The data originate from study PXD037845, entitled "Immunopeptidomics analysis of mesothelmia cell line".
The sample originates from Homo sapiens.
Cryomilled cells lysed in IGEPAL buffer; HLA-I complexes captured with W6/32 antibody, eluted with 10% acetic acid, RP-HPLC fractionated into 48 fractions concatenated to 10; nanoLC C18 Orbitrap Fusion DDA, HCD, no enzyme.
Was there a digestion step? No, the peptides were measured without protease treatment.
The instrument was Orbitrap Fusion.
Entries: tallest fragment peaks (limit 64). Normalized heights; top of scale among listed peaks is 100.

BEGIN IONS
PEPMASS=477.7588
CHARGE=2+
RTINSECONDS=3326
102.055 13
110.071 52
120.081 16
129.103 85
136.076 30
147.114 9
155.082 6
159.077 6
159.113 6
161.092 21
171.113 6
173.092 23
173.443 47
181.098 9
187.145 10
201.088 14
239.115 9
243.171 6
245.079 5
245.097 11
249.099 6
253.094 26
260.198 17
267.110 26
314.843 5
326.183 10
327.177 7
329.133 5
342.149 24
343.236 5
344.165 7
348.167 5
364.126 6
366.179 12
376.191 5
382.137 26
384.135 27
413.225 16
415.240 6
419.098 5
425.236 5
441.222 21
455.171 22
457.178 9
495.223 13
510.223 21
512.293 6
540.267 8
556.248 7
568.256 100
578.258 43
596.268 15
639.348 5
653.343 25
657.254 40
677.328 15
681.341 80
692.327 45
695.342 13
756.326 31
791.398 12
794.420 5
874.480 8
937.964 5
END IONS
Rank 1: IAMHDIIAA
P(correct): 0.95
Molecular formula: C42H71N11O12S
Precursor mass error: +2.7 ppm
Intensity explained: 30%
Bond coverage: 4 of 8
Source protein: DNA-dependent protein kinase catalytic subunit (PRKDC, P78527)
Residues: 1301-1309
Stretches of unproven order: I1-M3, H4-D5
Annotation:
161.092  y2
639.348  y6
568.256  b5
681.341  b6
794.420  b7
653.343  a6
366.179  int HDI
384.135  int MHD
455.171  int AMHD
110.071  Imm-H